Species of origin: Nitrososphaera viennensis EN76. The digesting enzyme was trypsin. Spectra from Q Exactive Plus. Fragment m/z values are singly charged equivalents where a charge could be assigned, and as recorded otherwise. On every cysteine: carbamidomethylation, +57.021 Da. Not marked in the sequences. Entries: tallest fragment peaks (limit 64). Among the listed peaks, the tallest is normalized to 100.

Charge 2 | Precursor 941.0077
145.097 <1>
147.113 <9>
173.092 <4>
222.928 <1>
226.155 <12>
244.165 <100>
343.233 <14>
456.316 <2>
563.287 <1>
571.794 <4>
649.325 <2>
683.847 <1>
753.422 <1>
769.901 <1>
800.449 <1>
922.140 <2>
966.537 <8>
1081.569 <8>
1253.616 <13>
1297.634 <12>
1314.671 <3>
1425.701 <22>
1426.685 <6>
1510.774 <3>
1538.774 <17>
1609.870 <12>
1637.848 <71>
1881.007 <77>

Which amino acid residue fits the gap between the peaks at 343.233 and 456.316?
The gap amounts to 113.083; the matching residue is leucine or isoleucine (L/I) at residue mass 113.084.

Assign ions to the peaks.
{"y(1)": 147.113, "y(2)": 244.165, "y(3)": 343.233, "y(4)": 456.316, "y(7)": 800.449, "b(2)": 173.092, "b(7)": 753.422, "b(9)": 966.537, "b(10)": 1081.569, "b(12)": 1297.634, "b(12)++": 649.325, "b(13)": 1425.701, "b(14)": 1538.774, "b(14)++": 769.901, "b(15)": 1637.848, "y(2)-H2O": 226.155, "a(2)": 145.097, "prec": 1881.007}

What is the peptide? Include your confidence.
ATPLDRVNVDTDQIVPK
ID confidence: 99%

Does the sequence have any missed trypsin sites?
Yes, 1; the enzyme did not cut after R6.

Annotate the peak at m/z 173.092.
The ion b(2) gives the peak at m/z 173.092; it corresponds to the first 2 residues (AT), charge 1+.

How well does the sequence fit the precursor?
The deviation from the calculated m/z of 941.0074 is +0.3 ppm.